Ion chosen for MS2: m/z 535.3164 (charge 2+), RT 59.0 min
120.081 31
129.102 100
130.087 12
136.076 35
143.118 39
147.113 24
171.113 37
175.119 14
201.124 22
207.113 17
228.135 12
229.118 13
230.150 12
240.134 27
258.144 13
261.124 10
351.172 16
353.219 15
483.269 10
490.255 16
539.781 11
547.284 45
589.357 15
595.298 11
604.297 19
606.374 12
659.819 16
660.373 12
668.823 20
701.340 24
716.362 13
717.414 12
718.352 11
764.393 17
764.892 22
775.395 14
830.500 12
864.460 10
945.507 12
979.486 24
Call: [Gln->pyro-Glu]-QKLQTVLEK
Confidence: 0.99
Modifications: cyclisation to pyroglutamate on the N-terminus
Molecular formula: C48H84N12O15
Monoisotopic mass: 1068.6179 Da
Error: +0.3 ppm
Intensity explained: 28%
Backbone bonds with an ion: 4 of 8
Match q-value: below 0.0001
Measured neutral mass: 1068.618 Da
Order not fixed by the main ion series: Q1-K2, T5-E8
Fragment assignments:
120.081 31 ?
129.102 100 y1-H2O
130.087 12 y1-NH3
136.076 35 ?
143.118 39 ?
147.113 24 y1
171.113 37 ?
175.119 14 ?
201.124 22 ?
207.113 17 ?
228.135 12 ?
229.118 13 ?
230.150 12 ?
240.134 27 b2
258.144 13 y2-H2O
261.124 10 ?
351.172 16 ?
353.219 15 b3
483.269 10 ?
490.255 16 ?
539.781 11 ?
547.284 45 ?
589.357 15 y5
595.298 11 ?
604.297 19 ?
606.374 12 ?
659.819 16 ?
660.373 12 ?
668.823 20 ?
701.340 24 ?
716.362 13 ?
717.414 12 y6
718.352 11 ?
764.393 17 ?
764.892 22 ?
775.395 14 ?
830.500 12 y7
864.460 10 ?
945.507 12 ?
979.486 24 ?

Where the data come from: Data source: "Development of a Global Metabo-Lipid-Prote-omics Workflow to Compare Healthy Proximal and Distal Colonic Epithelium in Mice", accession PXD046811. Sample: Mus musculus. Sample conditions: genotype: wild type; health: healthy. For digestion, trypsin was used. These are HCD spectra acquired on Q Exactive HF-X.